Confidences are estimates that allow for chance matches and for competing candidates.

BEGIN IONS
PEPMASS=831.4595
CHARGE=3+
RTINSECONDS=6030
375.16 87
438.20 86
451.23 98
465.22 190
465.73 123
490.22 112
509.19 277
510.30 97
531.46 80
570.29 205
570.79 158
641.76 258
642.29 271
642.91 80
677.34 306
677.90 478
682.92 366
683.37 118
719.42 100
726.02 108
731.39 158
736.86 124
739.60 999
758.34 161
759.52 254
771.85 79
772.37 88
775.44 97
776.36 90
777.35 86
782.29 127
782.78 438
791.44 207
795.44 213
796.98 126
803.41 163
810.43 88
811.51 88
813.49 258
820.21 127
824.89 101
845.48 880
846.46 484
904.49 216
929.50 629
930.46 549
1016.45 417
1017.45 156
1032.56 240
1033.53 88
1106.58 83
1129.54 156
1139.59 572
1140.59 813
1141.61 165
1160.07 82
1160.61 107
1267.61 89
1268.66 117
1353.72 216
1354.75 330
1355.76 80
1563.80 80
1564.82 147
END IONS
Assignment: [+304.2071]-LLGEQPPWGAPIPTQEWLR (90%)
Mods: a TMTpro tag on the N-terminus | Chemical formula: C111[13C]7H179N27[15N]2O30 | Precursor error: +0.7 ppm | Intensity explained: 34% | Cleavages seen: 9 of 18 | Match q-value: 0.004 | Protein: Metal-dependent hydrolase (KY5_3994, A0A291QBK6) | Species: Streptomyces formicae | Precursor neutral mass: 2491.357 Da | Order taken from the database: L1-L2, G3-Q5, P6-W8, P13-T14, Q15-L18
Assignments: 465.22 y7(2+), 531.46 b2, 570.79 y9(2+), 642.29 b9(2+), 677.34 b10(2+), 726.02 b11(2+), 731.39 y5, 782.78 b12(2+), 824.89 y14(2+), 845.48 b5, 846.46 b5 M+1, 929.50 y7, 1139.59 y9, 1160.07 b18(2+), 1267.61 y11, 1353.72 b10, 1563.80 b12

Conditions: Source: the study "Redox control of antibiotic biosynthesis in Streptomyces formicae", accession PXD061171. The sample material stems from Streptomyces formicae. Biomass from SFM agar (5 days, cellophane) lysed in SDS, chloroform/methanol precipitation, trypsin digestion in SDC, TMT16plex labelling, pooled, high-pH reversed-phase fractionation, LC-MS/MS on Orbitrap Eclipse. Conditions of this sample: material: whole-cell biomass; medium: SFM agar; time: 5 days growth. Protein cleavage by trypsin. Which instrument and fragmentation? Orbitrap Eclipse and CID. The fragment scans are low resolution (about ±0.5 m/z).